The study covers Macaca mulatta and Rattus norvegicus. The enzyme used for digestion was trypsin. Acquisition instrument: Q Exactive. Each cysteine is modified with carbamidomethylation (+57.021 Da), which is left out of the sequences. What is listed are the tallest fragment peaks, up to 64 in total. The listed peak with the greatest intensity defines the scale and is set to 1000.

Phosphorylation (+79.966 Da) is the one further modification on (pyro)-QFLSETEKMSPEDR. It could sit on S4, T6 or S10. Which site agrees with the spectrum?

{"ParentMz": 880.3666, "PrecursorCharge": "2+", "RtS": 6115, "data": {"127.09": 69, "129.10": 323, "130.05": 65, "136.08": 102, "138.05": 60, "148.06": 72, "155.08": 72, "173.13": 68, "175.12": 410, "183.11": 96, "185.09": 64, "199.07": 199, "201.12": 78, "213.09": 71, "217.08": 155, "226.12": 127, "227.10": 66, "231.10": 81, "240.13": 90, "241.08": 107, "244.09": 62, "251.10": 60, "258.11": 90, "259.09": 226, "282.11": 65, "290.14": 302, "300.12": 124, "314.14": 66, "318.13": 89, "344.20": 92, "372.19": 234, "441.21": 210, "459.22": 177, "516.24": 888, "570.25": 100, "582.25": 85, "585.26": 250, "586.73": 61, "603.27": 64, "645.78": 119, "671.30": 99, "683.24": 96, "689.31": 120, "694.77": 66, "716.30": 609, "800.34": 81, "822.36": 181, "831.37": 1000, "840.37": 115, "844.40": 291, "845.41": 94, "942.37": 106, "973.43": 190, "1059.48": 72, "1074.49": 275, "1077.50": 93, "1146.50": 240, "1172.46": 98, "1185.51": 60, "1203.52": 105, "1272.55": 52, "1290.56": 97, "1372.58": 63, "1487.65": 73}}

S10 fits y5 at 683.24, b6 at 689.31 and y7 at 942.37; the alternative, T6, fails to. The evidence from b4 at 459.22, b6 at 689.31 and y7 at 942.37 fits S10 and not S4. Localized to S10: (pyro)-QFLSETEKMS(ph)PEDR.

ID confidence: 0.99
Labelled peaks: 173.13 [int(LS-CO)], 175.12 [y1], 183.11 [int(LS-H2O)], 199.07 [int(SE-H2O)], 201.12 [int(LS)], 213.09 [int(ET-H2O)], 217.08 [int(SE)], 227.10 [int(PE)], 231.10 [int(ET)], 290.14 [y2], 300.12 [int(SET-H2O)], 318.13 [int(SET)], 344.20 [a3], 372.19 [b3], 441.21 [b4-H2O], 459.22 [b4], 516.24 [y4], 570.25 [b5-H2O], 585.26 [y5-H3PO4], 586.73 [y9++], 645.78 [y11-H3PO4++], 671.30 [b6-H2O], 683.24 [y5], 689.31 [b6], 694.77 [y11++], 716.30 [y6-H3PO4], 800.34 [b7-H2O], 831.37 [prec-H3PO4++], 844.40 [y7-H3PO4], 942.37 [y7], 973.43 [y8-H3PO4], 1059.48 [b9-H2O], 1074.49 [y9-H3PO4], 1146.50 [b10-H3PO4], 1172.46 [y9], 1203.52 [y10-H3PO4], 1290.56 [y11-H3PO4]